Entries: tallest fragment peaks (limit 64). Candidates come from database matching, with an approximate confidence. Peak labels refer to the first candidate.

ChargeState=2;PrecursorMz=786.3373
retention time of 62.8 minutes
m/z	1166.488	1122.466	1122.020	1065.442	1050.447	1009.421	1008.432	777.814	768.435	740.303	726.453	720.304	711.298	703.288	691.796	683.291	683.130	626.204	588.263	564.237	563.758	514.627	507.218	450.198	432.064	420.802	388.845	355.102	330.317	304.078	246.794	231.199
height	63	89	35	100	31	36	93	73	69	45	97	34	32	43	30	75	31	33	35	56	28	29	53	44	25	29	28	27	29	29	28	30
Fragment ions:
* 450.198 = y5
* 507.218 = y6
* 564.237 = y7
* 683.291 = b14-NH3++
* 691.796 = b14++
* 711.298 = b15-H2O++
* 720.304 = b15++
* 740.303 = b16-NH3++
* 777.814 = precursor-NH3++
* 1008.432 = b10
* 1065.442 = b11
* 1122.466 = b12
* 1166.488 = y13
Match: SGNFGGSRNMGGPYGGG, 0.90
Mass error: +1.1 ppm; Matched intensity: 53%; Source protein: Heterogeneous nuclear ribonucleoproteins A2/B1 (HNRNPA2B1, P22626); Protein positions: 318-334

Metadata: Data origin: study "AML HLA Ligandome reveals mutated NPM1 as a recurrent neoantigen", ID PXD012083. The material is from Homo sapiens. No digest: the peptides were measured without adding a protease. The spectra were recorded with CID fragmentation.